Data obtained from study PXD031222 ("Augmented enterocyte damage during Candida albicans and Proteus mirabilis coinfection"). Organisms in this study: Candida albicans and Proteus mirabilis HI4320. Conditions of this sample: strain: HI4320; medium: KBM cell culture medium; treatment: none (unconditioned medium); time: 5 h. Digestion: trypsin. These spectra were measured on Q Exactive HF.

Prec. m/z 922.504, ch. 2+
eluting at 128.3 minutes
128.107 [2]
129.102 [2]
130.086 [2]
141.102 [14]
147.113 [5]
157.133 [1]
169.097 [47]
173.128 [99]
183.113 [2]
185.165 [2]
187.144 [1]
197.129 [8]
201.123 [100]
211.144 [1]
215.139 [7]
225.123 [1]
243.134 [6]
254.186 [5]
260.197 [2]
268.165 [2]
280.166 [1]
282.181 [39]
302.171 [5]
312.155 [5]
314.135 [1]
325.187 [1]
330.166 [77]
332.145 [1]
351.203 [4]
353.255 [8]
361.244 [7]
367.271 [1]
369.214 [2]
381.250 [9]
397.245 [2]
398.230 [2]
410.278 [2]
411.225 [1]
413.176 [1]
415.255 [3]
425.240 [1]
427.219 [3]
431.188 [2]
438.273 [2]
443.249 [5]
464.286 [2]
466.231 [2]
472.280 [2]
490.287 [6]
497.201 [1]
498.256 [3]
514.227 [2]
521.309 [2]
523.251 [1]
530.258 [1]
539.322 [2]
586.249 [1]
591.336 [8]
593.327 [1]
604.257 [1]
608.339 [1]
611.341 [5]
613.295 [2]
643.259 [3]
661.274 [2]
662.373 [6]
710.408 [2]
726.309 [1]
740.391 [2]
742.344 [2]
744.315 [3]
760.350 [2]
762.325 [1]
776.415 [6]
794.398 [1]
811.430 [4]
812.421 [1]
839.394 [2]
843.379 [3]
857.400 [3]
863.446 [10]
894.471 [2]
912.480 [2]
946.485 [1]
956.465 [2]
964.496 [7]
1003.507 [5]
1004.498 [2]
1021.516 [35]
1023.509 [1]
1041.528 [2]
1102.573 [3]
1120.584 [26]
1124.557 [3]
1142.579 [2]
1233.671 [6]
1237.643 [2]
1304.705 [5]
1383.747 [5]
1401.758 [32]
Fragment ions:
y1 +K 147.113
y2 +I 260.197
y3 +T 361.244
y4 +E 490.287
y5 +T 591.336
y6 +A 662.373
y7 +N 776.415
y8 +S 863.446
y9 +T 964.496
y10 +G 1021.516
y11 +V 1120.584
y12 +I 1233.671
y13 +A 1304.705
y14 +P 1401.758
b2 +SL 201.123
b3 +E 330.166
b4 +I 443.249
b6 +PA 611.341
y1-H2O 129.102
y1-NH3 130.086
y4-H2O 472.280
y9-H2O 946.485
y10-H2O 1003.507
y10-NH3 1004.498
y11-H2O 1102.573
y14-H2O 1383.747
b2-H2O 183.113
b3-H2O 312.155
b4-H2O 425.240
b6-H2O 593.327
a2 173.128
a3 302.171
a4 415.255
int PA-CO 141.102
int PA 169.097
int TI-CO 187.144
int TI-H2O 197.129
int IP 211.144
int TI 215.139
int LE-H2O 225.123
int LE 243.134
int IPA 282.181
int TET-H2O 314.135
int TET 332.145
int PAIV 381.250
int EIPA 411.225
int PAIVG 438.273
int PAIVGT 539.322
Leading candidate: SLEIPAIVGTSNATETIK
Est. probability: 0.99
Chemical formula: C80H138N20O29 | Monoisotopic mass: 1842.9939 Da | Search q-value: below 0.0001 | From protein: Phosphoenolpyruvate-protein phosphotransferase (ptsI, B4EZR7) | Organism: Proteus mirabilis | Order not shown by the fragments: S1-L2